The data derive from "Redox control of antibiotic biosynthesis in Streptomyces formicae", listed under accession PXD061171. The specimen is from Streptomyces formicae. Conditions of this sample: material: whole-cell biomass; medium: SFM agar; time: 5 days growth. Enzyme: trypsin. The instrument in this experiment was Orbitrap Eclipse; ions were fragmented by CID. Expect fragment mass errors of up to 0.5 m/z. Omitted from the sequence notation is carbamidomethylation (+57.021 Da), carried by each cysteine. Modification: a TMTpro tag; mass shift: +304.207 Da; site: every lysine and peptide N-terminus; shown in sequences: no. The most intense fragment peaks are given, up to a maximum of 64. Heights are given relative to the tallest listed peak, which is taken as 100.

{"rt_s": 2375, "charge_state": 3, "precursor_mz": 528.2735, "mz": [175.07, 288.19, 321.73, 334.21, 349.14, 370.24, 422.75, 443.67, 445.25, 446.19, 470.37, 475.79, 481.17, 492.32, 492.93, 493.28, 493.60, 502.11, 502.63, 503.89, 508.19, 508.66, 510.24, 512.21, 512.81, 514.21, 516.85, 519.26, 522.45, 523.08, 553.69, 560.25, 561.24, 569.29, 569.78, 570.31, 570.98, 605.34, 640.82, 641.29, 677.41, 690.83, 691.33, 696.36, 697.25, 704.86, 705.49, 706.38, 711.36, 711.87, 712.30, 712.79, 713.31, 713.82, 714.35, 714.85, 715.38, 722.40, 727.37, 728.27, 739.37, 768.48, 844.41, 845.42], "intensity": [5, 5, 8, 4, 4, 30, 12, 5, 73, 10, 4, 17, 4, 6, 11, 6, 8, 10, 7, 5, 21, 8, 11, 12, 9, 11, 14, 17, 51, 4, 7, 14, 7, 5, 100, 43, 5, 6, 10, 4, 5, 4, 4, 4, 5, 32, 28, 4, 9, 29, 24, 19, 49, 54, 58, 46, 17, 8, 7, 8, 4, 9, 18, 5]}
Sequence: YRDFHDAAQR (confidence 99%)
Chemical formula: C63[13C]7H104N20[15N]2O20
Precursor error: +0.9 ppm
Cleavages seen: 7 of 9
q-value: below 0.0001
Neutral mass: 1581.799 Da
Order taken from the database: Y1-D3
Interpreted peaks:
175.07: y(1)
445.25: y(4)
560.25: y(5)
697.25: y(6)
349.14: y(6)²⁺
844.41: y(7)
422.75: y(7)²⁺
739.37: b(3)
370.24: b(3)²⁺
512.21: b(5)²⁺
569.78: b(6)²⁺
605.34: b(7)²⁺
640.82: b(8)²⁺
704.86: b(9)²⁺
722.40: b(3)-NH3
711.36: a(3)
522.45: prec-H2O³⁺
446.19: y(4) M+1
845.42: y(7) M+1